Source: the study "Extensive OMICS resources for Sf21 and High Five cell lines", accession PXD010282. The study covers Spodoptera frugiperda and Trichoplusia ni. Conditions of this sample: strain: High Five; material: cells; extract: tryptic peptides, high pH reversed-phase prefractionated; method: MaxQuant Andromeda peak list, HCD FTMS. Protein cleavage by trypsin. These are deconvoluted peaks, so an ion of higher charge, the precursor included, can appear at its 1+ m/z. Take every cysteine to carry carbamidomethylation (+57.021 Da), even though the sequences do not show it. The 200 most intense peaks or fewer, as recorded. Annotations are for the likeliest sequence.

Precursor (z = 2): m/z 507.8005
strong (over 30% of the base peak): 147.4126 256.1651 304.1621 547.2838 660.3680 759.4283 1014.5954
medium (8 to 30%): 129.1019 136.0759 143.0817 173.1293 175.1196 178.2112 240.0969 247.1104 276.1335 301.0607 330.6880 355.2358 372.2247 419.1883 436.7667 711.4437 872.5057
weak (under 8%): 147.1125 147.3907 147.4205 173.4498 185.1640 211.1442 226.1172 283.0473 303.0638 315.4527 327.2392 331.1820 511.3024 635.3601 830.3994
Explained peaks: 175.1196 (y1), 304.1621 (y2), 419.1883 (y3), 547.2838 (y4), 660.3680 (y5), 330.6880 (y5++), 759.4283 (y6), 436.7667 (y7++), 143.0817 (b2), 256.1651 (b3), 355.2358 (b4), 711.4437 (b7), 327.2392 (a4), 1014.5954 (precursor)
Likeliest peptide: AALVLKDER
Certainty: 99%
Runners-up: -
PTMs: none
Monoisotopic mass: 1013.5869 Da
Share of listed intensity explained: 61%
Bond coverage: 7 of 8
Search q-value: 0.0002
Source protein: RNA polymerase-associated protein CTR9 homolog (LOC113505846, A0A7E5WW16)
Location: 763-771
Neutral mass: 1013.586 Da
Stretches of unproven order: none